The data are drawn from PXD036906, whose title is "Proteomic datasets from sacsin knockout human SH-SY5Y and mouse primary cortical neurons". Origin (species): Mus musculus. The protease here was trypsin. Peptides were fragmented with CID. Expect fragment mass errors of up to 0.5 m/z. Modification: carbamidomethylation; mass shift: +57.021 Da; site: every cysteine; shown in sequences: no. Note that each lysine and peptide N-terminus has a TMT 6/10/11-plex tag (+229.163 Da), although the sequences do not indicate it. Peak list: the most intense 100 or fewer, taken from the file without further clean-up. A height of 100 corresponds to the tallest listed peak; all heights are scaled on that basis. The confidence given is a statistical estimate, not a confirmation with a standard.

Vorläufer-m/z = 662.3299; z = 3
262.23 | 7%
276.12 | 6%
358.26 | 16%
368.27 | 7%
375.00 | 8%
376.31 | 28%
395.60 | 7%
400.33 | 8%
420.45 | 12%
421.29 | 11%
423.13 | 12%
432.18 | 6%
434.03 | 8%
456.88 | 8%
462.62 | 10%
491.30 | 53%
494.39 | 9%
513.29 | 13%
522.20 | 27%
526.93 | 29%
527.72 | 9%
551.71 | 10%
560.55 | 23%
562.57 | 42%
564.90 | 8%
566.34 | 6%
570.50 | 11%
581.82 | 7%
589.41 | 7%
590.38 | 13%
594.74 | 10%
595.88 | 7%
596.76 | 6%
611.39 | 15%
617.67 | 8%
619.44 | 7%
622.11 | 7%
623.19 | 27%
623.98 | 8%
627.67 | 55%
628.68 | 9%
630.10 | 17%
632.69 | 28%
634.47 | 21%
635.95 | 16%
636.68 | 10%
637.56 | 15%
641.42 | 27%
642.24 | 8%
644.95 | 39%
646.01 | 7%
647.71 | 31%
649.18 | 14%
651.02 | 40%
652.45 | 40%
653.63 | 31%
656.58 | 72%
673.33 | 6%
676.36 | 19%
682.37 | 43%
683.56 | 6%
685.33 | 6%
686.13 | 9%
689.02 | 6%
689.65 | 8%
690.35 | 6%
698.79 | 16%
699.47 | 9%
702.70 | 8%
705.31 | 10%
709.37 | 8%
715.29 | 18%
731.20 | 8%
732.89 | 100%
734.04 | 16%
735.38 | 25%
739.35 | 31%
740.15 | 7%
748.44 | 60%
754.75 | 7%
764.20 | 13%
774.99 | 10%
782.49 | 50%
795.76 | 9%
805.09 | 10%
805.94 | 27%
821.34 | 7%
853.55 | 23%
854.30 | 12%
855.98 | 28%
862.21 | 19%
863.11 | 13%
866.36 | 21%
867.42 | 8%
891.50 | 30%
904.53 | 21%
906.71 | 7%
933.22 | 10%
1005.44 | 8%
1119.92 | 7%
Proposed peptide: TYQIMWANNGDSISR (0.99)
Modifications: only the fixed ones; Formula: C83[13C]4H134N23[15N]O27S; Calculated monoisotopic mass: 1983.9676 Da; Intensity explained: 23%; Protein: Phosphatidylinositide phosphatase SAC2 (Inpp5f, Q8CDA1); Position in protein: 500-514; Organism: Mus musculus
Labelled peaks: y2+ 262.23, y6+ 634.47, y7+ 748.44, y10++ 560.55, y12++ 682.37, b2+ 494.39, b4+ 735.38, b5+ 866.36, b7++ 562.57, b8++ 619.44, b9++ 676.36, b12++ 805.94, y7++ or y3+ 375.00, y8+ or b13++ 862.21, prec-H2O+++ 656.58, b5+ M+1 867.42